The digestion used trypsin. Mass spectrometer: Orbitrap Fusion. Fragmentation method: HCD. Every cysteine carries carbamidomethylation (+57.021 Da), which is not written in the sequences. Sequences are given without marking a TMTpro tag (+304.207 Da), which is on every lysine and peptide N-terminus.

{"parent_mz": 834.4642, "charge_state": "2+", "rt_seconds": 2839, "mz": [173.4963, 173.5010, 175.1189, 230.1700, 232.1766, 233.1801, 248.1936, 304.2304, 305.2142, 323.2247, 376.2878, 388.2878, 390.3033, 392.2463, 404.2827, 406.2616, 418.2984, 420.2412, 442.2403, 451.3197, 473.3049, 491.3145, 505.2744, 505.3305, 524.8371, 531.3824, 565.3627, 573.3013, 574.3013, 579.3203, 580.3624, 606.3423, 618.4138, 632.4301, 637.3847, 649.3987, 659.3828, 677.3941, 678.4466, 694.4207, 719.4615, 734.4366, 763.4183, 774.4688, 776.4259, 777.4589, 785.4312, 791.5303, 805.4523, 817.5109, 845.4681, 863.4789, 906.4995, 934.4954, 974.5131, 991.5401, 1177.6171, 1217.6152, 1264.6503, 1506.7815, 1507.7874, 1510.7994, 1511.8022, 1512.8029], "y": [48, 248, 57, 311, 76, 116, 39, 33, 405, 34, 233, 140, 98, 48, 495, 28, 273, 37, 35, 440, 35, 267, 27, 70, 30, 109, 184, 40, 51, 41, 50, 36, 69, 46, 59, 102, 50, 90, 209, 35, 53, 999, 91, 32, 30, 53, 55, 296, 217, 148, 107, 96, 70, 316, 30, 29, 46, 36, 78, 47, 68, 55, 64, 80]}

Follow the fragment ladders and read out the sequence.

With a charge of 2+, the precursor at m/z 834.4642 amounts to 1666.914 Da as a neutral molecule.

Reading the y ions from the C-terminus, with water plus a proton (19.018) as the start:
y1 451.3197: +432.3019 = K(+304.21)
y2 580.3624: +129.0427 = E
y3 637.3847: +57.0223 = G
y4 734.4366: +97.0519 = P
y5 863.4789: +129.0423 = E
y6 991.5401: +128.0612 = Q
y7 1177.6171: +186.0770 = W
y8 1264.6503: +87.0332 = S
Subtracting the last y ion from MH+: 403.27 = V with the terminal +304.21

With a proton (1.007) as the starting point, the b ladder from the N-terminus reads:
b1 404.2827: +403.2754 = V with the terminal +304.21
b2 491.3145: +87.0318 = S
b3 677.3941: +186.0796 = W
b4 805.4523: +128.0582 = Q
b5 934.4954: +129.0431 = E
b(n) 1217.6152: +283.1198 = possibly P + W
Delta (MH+ - H2O - last b): 432.30 = K(+304.21)

The matched sequence, VSWQEPGEK, has a theoretical mass of 1666.918 Da.

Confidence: 0.99
What each peak is:
ion	m/z
whole tag	305.2142
a1	376.2878
b1	404.2827
y1	451.3197
b2-H2O	473.3049
b2	491.3145
y2	580.3624
y3	637.3847
a3	649.3987
b3-H2O	659.3828
b3	677.3941
y4	734.4366
a4	777.4589
b4	805.4523
y5-H2O	845.4681
y5	863.4789
a5	906.4995
b5	934.4954
y6-NH3	974.5131
y6	991.5401
y7	1177.6171
b8	1217.6152
y8	1264.6503